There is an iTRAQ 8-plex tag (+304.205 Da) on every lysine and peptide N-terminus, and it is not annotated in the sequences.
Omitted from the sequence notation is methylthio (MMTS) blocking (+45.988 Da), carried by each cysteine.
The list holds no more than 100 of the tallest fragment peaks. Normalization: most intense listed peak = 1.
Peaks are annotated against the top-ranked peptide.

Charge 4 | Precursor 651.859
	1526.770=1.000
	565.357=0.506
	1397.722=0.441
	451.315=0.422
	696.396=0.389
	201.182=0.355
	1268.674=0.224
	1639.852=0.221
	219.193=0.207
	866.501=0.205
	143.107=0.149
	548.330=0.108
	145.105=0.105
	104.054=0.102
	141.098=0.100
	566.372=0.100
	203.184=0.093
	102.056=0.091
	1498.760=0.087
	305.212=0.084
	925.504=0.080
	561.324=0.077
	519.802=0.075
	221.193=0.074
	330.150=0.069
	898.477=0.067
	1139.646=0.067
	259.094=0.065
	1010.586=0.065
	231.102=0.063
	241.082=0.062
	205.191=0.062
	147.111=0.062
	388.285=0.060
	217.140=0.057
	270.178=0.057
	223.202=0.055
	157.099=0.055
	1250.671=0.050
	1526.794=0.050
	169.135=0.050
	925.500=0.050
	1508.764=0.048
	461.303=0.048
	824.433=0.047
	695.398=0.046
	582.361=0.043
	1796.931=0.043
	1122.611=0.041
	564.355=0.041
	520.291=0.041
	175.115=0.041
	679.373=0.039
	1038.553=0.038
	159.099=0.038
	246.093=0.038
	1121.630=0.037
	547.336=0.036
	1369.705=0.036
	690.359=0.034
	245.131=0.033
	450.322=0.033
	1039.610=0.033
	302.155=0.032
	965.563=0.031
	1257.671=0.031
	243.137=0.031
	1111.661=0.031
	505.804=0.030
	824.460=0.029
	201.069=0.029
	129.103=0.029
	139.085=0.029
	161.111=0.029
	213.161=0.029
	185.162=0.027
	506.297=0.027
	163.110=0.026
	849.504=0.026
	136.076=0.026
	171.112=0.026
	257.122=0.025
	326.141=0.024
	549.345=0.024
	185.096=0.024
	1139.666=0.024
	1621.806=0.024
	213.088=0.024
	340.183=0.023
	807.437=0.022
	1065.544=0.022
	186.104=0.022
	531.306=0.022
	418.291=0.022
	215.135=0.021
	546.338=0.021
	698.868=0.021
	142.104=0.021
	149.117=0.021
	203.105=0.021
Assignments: 102.056 (immonium E) | 104.054 (immonium M) | 171.112 (internal GL) | 213.161 (internal LV) | 241.082 (internal EE-H2O) | 245.131 (internal LM) | 246.093 (internal MN) | 259.094 (internal EE) | 302.155 (internal GLM) | 305.212 (whole tag) | 451.315 (y(1)) | 519.802 (b(6)++) | 548.330 (y(2)-NH3) | 561.324 (b(7)-H2O++) | 565.357 (y(2)) | 679.373 (y(3)-NH3) | 690.359 (b(9)-H2O++) | 696.396 (y(3)) | 807.437 (b(4)-NH3) | 824.460 (b(4)) | 866.501 (y(5)) | 898.477 (b(13)++) | 925.504 (b(5)) | 965.563 (y(6)) | 1121.630 (b(7)-H2O) | 1122.611 (b(7)-NH3) | 1139.646 (b(7)) | 1250.671 (b(8)-H2O) | 1268.674 (b(8)) | 1397.722 (b(9)) | 1498.760 (a(10)) | 1508.764 (b(10)-H2O) | 1526.770 (b(10)) | 1621.806 (b(11)-H2O) | 1639.852 (b(11))
Call: FRSETITEEELVGLMNK, firm
PTMs: only the fixed ones
Molecular formula: C100[13C]14H190N28[15N]2O36S
Theoretical neutral mass: 2603.4090 Da
Matched intensity: 60%
Bonds covered: 13 of 16
Taxon: Homo sapiens
Measured neutral mass: 2603.407 Da

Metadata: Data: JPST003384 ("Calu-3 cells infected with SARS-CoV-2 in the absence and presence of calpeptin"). The sample originates from Homo sapiens. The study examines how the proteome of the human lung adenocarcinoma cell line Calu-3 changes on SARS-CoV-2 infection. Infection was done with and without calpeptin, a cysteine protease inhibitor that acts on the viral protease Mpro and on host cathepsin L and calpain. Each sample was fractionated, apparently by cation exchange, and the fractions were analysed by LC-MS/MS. Recorded for this sample: strain: Calu-3; material: cells. Enzymatic digestion was performed using trypsin. These spectra were measured on TripleTOF 5600.